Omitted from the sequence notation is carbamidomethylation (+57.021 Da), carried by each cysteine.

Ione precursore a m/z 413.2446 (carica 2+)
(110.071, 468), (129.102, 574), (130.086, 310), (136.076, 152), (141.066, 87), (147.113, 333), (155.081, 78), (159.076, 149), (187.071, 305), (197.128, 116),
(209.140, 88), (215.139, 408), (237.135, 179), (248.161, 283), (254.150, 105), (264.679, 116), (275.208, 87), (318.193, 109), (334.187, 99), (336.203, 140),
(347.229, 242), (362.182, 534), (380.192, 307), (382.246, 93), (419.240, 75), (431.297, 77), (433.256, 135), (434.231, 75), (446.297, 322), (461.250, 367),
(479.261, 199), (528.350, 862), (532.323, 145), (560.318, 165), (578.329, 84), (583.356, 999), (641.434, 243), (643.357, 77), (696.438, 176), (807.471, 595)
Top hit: ELHVVTK, probability 0.99
Chemical formula: C37H64N10O11; Monoisotopic mass: 824.4756 Da; Explained intensity: 62%; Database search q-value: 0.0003; Neutral mass: 824.475 Da
Marked peaks: 110.07 [imm(H)] | 129.10 [y1-H2O] | 130.09 [y1-NH3] | 147.11 [y1] | 209.14 [int HV-CO] | 215.14 [a2] | 237.14 [int HV] | 248.16 [y2] | 336.20 [int HVV] | 347.23 [y3] | 362.18 [b3-H2O] | 380.19 [b3] | 446.30 [y4] | 461.25 [b4-H2O] | 479.26 [b4] | 560.32 [b5-H2O] | 578.33 [b5] | 583.36 [y5] | 696.44 [y6]

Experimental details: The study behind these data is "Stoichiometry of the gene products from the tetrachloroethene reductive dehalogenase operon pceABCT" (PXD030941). Digestion: trypsin. Instrument of acquisition: Orbitrap Exploris 480.